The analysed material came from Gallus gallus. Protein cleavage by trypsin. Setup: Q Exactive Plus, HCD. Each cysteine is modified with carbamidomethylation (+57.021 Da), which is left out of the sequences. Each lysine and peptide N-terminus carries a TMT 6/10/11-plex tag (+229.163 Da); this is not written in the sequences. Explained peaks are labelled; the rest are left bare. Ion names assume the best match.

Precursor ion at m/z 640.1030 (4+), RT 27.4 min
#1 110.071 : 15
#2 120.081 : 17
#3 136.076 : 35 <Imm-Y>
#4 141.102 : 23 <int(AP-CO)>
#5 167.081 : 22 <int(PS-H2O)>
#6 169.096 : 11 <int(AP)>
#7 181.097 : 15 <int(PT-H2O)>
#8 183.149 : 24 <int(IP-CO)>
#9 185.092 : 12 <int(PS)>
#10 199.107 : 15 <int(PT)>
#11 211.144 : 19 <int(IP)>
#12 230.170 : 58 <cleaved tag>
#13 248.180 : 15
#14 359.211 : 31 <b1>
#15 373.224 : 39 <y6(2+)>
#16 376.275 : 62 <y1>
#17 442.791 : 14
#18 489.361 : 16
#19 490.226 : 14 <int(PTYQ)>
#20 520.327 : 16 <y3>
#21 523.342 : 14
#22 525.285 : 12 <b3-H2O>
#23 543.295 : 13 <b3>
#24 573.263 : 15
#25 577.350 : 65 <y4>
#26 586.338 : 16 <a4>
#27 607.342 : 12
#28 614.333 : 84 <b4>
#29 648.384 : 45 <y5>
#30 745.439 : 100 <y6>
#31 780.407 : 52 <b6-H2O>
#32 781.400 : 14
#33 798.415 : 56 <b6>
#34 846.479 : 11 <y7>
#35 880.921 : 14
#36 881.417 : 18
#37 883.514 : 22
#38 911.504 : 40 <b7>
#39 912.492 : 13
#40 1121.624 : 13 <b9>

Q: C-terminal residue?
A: That is lysine (K).

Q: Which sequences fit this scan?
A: EPSAPSIPLPTYQTTPAGGSK (very high)